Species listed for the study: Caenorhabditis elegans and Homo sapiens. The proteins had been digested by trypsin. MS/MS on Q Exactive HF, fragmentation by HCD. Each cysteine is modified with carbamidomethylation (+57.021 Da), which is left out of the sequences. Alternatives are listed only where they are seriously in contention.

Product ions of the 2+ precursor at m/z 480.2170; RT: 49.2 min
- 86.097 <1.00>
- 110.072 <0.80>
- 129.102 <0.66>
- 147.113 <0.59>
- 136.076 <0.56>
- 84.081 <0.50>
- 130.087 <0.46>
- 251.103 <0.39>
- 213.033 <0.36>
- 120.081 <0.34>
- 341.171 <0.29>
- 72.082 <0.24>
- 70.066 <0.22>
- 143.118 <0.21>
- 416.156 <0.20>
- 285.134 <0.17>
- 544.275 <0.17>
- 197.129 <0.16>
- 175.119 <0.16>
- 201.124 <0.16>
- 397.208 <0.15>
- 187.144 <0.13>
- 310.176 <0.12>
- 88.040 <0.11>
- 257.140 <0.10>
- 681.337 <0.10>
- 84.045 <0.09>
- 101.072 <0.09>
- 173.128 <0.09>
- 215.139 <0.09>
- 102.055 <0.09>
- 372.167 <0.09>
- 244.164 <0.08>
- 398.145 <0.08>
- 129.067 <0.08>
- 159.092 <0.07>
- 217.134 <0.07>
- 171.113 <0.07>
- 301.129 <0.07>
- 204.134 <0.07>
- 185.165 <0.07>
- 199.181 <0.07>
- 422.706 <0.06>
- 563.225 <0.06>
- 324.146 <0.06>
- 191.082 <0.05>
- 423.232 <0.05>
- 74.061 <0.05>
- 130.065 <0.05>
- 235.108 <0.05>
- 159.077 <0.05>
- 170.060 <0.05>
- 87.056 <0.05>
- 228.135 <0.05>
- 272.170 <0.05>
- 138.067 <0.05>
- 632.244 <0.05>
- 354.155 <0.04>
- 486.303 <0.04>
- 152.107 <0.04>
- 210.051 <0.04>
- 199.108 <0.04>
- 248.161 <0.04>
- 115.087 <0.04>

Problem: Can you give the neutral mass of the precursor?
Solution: In daltons, 958.419, from (m/z − 1.00728) × 2.

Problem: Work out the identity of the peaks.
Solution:
- 147.113: y_1+
- 310.176: y_2+
- 397.208: y_3+
- 544.275: y_4+
- 681.337: y_5+
- 341.171: y_5++
- 422.706: y_6++
- 416.156: b_3+
- 563.225: b_4+
- 129.102: y_1-H2O+
- 130.087: y_1-NH3+
- 398.145: b_3-H2O+
- 632.244: b_5-H2O+
- 88.040: a_1+
- 251.103: a_2+
- 235.108: internal FS
- 257.140: internal HF-CO
- 285.134: internal HF
- 301.129: internal YH
- 354.155: internal HFS-H2O
- 372.167: internal HFS
- 84.081: K-NH3 immonium
- 110.072: H immonium
- 120.081: F immonium
- 136.076: Y immonium

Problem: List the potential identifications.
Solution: DYHFSYK
Probability correct: 0.99
Could also be: none

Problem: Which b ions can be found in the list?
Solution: b3 and b4.

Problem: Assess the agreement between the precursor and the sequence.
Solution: Theory gives m/z 480.2165; the error is then +1.0 ppm.

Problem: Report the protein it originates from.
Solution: Golgi apparatus protein 1 homolog (F14E5.2, Q19459, Caenorhabditis elegans), residues 695 to 701.